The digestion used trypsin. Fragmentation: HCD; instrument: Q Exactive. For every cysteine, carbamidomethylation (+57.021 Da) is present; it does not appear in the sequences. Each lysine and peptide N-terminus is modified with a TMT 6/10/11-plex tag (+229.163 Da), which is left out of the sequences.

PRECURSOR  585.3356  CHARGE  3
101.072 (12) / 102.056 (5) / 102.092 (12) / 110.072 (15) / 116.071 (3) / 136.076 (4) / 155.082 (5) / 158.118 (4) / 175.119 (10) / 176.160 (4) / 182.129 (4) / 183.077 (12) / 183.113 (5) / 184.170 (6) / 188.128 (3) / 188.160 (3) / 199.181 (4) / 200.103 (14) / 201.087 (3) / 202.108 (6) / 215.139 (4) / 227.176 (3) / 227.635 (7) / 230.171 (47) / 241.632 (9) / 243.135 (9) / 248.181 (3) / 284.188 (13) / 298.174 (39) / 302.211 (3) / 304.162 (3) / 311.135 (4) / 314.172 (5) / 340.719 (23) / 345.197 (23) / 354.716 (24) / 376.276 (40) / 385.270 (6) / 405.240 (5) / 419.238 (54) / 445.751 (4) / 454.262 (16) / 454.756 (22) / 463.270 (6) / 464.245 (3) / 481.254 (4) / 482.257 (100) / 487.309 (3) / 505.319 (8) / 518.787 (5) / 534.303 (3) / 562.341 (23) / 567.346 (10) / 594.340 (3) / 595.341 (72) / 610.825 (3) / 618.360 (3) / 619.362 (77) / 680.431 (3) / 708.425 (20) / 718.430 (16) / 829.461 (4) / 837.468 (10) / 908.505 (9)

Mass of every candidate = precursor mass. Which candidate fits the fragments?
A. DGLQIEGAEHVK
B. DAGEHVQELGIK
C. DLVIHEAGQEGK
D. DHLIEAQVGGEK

It's D: DHLIEAQVGGEK.

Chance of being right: 0.99
Fragment annotation:
* 482.257 = b2
* 619.362 = y4
* 595.341 = b3
* 419.238 = b5²⁺
* 230.171 = whole tag
* 376.276 = y1
* 298.174 = b3²⁺
* 354.716 = b4²⁺
* 345.197 = b1
* 562.341 = y3
* 454.756 = b6²⁺
* 708.425 = b4
* 718.430 = y5
* 454.262 = a2
* 110.072 = Imm-H
* 200.103 = AQ internal
* 183.077 = EA-H2O internal
* 101.072 = Imm-Q
* 567.346 = a3
* 837.468 = b5
* 241.632 = b2²⁺
* 908.505 = b6
* 243.135 = IE internal
* 505.319 = y2
* 314.172 = IEA internal
* 518.787 = b7²⁺
* 102.056 = Imm-E
* 199.181 = LI-CO internal
* 445.751 = b6-H2O²⁺
* 829.461 = y6-NH3
* 215.139 = IE-CO internal
* 487.309 = y2-H2O
* 227.176 = LI internal
* 680.431 = a4
* 464.245 = b2-H2O
* 201.087 = EA internal